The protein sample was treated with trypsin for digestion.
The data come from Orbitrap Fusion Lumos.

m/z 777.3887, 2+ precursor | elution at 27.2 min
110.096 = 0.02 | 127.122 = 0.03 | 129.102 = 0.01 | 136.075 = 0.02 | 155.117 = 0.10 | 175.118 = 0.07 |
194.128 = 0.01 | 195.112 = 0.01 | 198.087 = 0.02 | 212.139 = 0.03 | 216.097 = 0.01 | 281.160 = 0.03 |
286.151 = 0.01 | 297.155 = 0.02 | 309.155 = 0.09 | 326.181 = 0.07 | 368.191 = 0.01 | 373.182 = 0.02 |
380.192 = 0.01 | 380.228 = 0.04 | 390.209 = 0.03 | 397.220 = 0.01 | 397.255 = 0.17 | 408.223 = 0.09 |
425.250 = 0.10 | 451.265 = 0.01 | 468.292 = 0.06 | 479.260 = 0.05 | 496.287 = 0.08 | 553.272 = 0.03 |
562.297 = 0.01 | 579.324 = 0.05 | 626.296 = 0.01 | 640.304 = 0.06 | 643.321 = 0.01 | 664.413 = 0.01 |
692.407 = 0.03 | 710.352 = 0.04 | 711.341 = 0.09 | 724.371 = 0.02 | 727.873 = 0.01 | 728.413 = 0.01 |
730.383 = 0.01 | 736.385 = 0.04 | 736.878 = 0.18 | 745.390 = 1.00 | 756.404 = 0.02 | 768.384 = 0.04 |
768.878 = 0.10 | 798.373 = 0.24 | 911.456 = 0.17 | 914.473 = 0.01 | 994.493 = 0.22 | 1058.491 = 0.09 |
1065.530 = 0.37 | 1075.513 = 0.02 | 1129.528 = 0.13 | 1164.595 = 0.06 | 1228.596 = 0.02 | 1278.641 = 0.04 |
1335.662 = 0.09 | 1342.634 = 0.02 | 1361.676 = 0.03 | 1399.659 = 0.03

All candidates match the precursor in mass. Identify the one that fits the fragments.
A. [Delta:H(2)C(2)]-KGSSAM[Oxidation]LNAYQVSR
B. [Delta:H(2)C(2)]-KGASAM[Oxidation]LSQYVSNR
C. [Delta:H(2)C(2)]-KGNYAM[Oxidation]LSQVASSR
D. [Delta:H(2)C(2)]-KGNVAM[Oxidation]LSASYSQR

It is D, [Delta:H(2)C(2)]-KGNVAM[Oxidation]LSASYSQR. The number of matched b and y ions is 5 for A, 5 for B, 9 for C and 20 for D.

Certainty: very likely
Peaks accounted for: 127.122 = a1, 136.075 = immonium Y, 155.117 = b1, 175.118 = y1, 194.128 = b2-H2O, 195.112 = b2-NH3, 198.087 = int SQ-H2O, 212.139 = b2, 216.097 = int SQ, 286.151 = y2-NH3, 309.155 = b3-NH3, 326.181 = b3, 373.182 = y3-NH3, 390.209 = y3, 397.255 = a4, 408.223 = b4-NH3, 425.250 = b4, 468.292 = a5, 479.260 = b5-NH3, 496.287 = b5, 553.272 = y4, 579.324 = b6-CH4SO, 640.304 = y5, 643.321 = b6, 692.407 = b7-CH4SO, 711.341 = y6, 728.413 = a7, 745.390 = p-CH4SO^2, 756.404 = b7, 768.384 = p-H2O^2, 768.878 = p-NH3^2, 798.373 = y7, 911.456 = y8, 914.473 = b9, 994.493 = y9-CH4SO, 1058.491 = y9, 1065.530 = y10-CH4SO, 1129.528 = y10, 1164.595 = y11-CH4SO, 1228.596 = y11, 1278.641 = y12-CH4SO, 1335.662 = y13-CH4SO, 1342.634 = y12, 1399.659 = y13